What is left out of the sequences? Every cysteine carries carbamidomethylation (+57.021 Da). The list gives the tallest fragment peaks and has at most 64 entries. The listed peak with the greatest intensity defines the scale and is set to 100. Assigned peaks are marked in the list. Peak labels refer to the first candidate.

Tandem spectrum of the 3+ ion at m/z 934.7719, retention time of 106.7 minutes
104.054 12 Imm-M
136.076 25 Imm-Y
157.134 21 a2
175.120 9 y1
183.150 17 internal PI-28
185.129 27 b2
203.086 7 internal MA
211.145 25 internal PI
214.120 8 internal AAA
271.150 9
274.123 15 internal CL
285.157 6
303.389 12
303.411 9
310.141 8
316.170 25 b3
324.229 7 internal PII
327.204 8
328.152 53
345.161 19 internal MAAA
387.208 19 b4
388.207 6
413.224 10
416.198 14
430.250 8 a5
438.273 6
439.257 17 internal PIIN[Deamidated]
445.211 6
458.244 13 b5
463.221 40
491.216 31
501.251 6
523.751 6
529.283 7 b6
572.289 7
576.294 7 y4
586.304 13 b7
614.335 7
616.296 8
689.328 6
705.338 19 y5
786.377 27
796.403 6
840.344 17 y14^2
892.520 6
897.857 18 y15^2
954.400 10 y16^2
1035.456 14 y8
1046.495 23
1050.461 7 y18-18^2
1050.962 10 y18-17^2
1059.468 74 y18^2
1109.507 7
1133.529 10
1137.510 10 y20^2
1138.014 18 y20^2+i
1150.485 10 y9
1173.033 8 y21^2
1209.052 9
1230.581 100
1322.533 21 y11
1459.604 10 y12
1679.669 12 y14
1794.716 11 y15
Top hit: AIMAAAGVPIIN[Deamidated]GYHGDDQSDECLQR
ID confidence: 0.99
Formula: C117H184N34O42S2
Calculated mass: 2801.2749 Da
Intensity explained: 56%
Backbone bonds with an ion: 17 of 25
From protein: GM14617p (Mccc1, Q9V9T5)
Measured neutral mass: 2801.294 Da
Order not fixed by the main ion series: A1-I2, P9-I10, G13-Y14, G16-D17, Q19-D21, C23-Q25

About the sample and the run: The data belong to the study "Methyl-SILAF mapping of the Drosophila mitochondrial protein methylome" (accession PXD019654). Organism(s): Drosophila melanogaster. Peptides were generated by digestion with trypsin. The fragmentation method was HCD.